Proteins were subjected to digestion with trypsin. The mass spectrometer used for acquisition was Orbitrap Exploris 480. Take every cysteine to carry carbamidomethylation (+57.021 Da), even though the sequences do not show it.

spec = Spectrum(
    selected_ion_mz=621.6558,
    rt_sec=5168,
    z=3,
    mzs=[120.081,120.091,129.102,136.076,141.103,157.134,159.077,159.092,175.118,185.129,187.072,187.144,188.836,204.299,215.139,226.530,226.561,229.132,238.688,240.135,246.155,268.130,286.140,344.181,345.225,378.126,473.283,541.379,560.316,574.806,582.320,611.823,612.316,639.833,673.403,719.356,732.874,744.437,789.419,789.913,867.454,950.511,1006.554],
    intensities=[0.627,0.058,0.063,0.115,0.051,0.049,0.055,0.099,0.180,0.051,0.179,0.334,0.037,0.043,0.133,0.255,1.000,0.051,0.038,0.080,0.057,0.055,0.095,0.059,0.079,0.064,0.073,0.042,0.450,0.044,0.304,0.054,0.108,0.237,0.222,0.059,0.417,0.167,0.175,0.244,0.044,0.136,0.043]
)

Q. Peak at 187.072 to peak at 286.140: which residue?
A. A difference of 99.068 is observed; it matches valine (V), residue mass 99.068.

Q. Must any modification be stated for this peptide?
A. No, none to report.

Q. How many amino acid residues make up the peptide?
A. Length: 16 residues.

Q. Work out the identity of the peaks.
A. 175.118 = y1; 950.511 = y8; 582.320 = y10++; 639.833 = y11++; 732.874 = y12++; 789.419 = y13++; 867.454 = y15++; 187.072 = b2; 286.140 = b3; 268.130 = b3-H2O; 159.077 = a2; 120.081 = Imm-F; 159.092 = Imm-W

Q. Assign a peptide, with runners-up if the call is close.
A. EGVLWDGRPAEFFALR
Estimated probability: 99%
Competing matches: none close

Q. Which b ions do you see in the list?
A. b2 and b3.

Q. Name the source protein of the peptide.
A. Histone chaperone RTT106/FACT complex subunit SPT16-like middle domain-containing protein (FOMPIDRAFT_157932, S8DKW7, Fomitopsis schrenkii), residues 517 to 532.